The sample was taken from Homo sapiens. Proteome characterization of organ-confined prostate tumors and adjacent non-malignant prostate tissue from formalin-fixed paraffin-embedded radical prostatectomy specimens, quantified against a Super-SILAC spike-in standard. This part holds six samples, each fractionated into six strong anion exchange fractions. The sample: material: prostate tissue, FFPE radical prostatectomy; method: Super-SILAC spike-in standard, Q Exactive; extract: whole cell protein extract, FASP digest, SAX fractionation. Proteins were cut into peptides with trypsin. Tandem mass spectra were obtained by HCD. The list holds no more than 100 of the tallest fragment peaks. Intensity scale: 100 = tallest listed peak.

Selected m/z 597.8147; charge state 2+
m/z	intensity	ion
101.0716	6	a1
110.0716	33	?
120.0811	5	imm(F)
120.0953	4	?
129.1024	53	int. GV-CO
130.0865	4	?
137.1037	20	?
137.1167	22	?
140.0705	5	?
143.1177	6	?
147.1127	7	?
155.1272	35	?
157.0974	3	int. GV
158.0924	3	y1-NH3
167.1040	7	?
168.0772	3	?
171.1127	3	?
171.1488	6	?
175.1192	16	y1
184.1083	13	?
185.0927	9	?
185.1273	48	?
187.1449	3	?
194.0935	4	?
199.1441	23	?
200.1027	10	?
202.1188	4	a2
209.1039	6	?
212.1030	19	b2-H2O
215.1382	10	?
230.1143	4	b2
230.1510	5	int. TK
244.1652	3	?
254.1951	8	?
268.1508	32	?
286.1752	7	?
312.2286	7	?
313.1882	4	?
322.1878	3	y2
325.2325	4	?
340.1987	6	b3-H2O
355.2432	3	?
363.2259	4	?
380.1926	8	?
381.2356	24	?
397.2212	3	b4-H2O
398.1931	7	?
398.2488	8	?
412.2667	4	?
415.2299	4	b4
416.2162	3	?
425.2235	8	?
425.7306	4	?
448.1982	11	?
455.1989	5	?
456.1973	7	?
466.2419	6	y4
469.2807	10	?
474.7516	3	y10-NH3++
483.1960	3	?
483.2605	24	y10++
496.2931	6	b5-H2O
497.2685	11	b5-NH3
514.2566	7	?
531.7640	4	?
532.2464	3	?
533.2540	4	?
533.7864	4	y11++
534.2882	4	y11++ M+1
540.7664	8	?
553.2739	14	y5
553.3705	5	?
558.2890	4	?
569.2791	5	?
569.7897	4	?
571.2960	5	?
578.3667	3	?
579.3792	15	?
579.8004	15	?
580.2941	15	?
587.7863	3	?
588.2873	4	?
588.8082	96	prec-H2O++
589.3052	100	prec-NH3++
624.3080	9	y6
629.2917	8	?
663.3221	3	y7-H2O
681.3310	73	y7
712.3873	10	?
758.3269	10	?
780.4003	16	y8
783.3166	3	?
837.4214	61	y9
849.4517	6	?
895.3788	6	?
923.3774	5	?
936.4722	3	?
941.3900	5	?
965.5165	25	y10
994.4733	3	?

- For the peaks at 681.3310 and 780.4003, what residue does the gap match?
  Taking the difference yields 99.0693, in agreement with valine (V), residue mass 99.0684.

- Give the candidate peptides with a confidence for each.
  {"QTKGVGASGSFR": "near certain"}

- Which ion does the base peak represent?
  The signal at m/z 589.3052 corresponds to prec-NH3++, namely the whole peptide after loss of ammonia.

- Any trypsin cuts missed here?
  The missed-cleavage count is 1, with no cut after K3.